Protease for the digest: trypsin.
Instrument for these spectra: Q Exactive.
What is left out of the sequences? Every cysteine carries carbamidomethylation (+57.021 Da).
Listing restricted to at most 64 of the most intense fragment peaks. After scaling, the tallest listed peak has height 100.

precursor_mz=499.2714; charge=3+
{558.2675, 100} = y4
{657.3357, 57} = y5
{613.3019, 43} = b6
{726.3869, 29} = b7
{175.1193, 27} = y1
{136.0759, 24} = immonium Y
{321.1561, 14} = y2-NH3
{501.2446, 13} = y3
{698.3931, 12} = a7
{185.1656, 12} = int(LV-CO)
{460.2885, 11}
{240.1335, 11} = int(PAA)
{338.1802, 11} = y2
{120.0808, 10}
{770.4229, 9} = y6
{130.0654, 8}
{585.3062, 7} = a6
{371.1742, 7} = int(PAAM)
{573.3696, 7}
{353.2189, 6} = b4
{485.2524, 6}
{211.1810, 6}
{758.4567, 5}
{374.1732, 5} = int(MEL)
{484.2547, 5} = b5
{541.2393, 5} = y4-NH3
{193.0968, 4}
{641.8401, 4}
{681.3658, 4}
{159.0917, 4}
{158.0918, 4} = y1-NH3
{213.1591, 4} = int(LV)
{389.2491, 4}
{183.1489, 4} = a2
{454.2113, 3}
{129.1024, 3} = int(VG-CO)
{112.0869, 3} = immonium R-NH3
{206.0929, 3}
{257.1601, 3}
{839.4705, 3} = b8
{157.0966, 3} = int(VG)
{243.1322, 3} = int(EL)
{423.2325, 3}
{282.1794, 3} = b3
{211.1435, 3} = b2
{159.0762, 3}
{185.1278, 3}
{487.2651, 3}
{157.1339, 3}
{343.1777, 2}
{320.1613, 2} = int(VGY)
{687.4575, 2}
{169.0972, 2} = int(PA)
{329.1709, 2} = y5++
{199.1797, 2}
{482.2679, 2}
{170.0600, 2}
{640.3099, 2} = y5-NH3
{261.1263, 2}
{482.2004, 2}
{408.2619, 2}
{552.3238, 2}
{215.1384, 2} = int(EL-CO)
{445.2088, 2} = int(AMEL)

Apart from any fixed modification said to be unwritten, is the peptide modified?
None to report.

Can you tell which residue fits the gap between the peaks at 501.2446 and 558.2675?
The match is glycine (G): gap 57.0229, residue mass 57.0215.

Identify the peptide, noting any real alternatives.
1) LPAAMELLVGYYR - firm, 99%

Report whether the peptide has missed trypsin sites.
Zero.

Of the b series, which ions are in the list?
b2, b3, b4, b5, b6, b7 and b8.